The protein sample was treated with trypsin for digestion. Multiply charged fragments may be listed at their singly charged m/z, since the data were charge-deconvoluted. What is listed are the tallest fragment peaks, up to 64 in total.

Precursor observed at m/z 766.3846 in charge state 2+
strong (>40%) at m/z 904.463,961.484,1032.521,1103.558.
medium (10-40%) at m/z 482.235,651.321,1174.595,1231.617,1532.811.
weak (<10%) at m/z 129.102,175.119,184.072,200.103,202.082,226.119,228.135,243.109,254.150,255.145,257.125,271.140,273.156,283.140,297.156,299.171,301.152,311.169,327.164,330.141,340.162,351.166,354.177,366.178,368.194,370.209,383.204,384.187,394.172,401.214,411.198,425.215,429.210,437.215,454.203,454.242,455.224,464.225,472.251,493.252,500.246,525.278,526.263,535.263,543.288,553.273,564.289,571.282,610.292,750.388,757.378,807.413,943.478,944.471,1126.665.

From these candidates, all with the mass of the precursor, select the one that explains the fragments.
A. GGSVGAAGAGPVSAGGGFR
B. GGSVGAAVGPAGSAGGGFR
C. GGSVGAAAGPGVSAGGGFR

GGSVGAAAGPGVSAGGGFR, option C. Matched ions (b and y): 14 for A, 12 for B and 17 for C.

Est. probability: 0.99
Labelled peaks: y11 961.484, y12 1032.521, y10 904.463, y13 1103.558, y15 1231.617, y7 651.321, y14 1174.595, b7-18 482.235, b8-18 553.273, b6-18 411.198, b4-18 283.140, p-18^2 757.378, b8 571.282, b7 500.246, y6 564.289, b3 202.082, y1 175.119, b9-18 610.292, y5 493.252, b6 429.210, y9 807.413, a7 472.251, a4 273.156, internal GAAA 271.140, a6 401.214, internal GAA 200.103, internal VGAA 299.171, internal AGP 226.119, y8 750.388, internal VGA 228.135, internal AAGP 297.156, b5-18 340.162, b3-18 184.072, internal GPGV 311.169, a8 543.288, b4 301.152, internal PGV 254.150, y11-18 943.478, internal AGGG 243.109